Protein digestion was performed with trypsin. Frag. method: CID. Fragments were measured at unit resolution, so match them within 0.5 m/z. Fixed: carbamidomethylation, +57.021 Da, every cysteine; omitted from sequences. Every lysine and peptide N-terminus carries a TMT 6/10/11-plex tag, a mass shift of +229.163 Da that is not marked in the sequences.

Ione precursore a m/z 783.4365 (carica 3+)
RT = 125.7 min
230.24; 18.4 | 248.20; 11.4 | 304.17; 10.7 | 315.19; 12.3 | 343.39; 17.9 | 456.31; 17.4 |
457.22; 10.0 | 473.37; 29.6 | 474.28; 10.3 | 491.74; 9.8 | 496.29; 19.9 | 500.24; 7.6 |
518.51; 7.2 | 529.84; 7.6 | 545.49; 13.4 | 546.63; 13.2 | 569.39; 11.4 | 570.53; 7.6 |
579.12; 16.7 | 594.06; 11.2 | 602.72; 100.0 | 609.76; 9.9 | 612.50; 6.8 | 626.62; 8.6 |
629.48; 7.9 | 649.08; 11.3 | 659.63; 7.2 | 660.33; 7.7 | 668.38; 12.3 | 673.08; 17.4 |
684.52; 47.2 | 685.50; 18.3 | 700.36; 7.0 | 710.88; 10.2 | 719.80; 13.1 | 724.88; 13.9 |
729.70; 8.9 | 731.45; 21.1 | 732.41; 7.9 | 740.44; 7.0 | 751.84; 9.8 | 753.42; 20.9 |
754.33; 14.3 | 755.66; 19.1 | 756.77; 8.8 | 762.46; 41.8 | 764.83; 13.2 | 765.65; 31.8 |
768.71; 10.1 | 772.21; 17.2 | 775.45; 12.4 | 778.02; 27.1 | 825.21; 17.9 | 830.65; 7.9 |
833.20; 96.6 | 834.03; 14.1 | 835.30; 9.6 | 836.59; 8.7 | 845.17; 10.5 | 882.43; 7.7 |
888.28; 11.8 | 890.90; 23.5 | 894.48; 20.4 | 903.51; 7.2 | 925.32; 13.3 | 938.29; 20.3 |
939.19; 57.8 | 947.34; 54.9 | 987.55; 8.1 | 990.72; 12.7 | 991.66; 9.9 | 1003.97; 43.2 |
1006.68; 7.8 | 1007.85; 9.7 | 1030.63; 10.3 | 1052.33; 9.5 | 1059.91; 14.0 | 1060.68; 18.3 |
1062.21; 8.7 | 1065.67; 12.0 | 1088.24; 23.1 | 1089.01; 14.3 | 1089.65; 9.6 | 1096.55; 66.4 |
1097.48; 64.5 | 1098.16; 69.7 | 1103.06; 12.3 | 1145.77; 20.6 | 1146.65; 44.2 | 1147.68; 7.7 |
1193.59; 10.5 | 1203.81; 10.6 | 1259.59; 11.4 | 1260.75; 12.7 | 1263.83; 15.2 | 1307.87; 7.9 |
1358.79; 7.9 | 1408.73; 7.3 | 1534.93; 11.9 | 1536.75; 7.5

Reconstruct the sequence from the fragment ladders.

The precursor at m/z 783.4365 with charge 3+ has a neutral mass of 2347.288 Da.

y fragments, read from the C-terminus, starting with one water and one proton (19.018):
y2 473.37: +454.35 = a mass that would fit K(+229.16) + P
y3 830.65: +357.28 = K(+229.16)
y4 990.72: +160.07 = C(+57.02)
y5 1089.65: +98.93 = V
y6 1203.81: +114.16 = N
From the last y ion to the whole peptide (MH+): 1144.48 = a stretch of undetermined residues

Reading the b ions from the N-terminus, with a proton (1.007) as the start:
b1 343.39: +342.38 = L/I with the terminal +229.16
b3 569.39: +226.00 = a mass that would fit E + P, or L/I + L/I
b4 684.52: +115.13 = D
b 1030.63: +346.11 = a mass that would fit C(+57.02) + W
b 1145.77: +115.14 = D
b 1259.59: +113.82 = N
b 1358.79: +99.20 = V

Combined: L(226.00 Da)D(346.11 Da)DNVCK(454.35 Da). These steps give only the mass of each gap. Leu and Ile weigh the same, so both are written L.

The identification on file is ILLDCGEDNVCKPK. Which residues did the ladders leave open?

226.00: LL, 226.168 by calculation
346.11: C(+57.02)GE, 346.095 by calculation
454.35: PK(+229.16), 454.311 by calculation
The peptide's calculated mass is 2347.285 Da.

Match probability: 99%
Marked peaks: 473.37 (y2), 830.65 (y3), 990.72 (y4), 1089.65 (y5), 545.49 (y5++), 1203.81 (y6), 602.72 (y6++), 660.33 (y7++), 724.88 (y8++), 833.20 (y10++), 890.90 (y11++), 947.34 (y12++), 1003.97 (y13++), 343.39 (b1), 569.39 (b3), 684.52 (b4), 1030.63 (b7), 1145.77 (b8), 1259.59 (b9), 1358.79 (b10), 456.31 (b2 or y2-NH3), 474.28 (y2 M+1), 685.50 (b4 M+1), 991.66 (y4 M+1)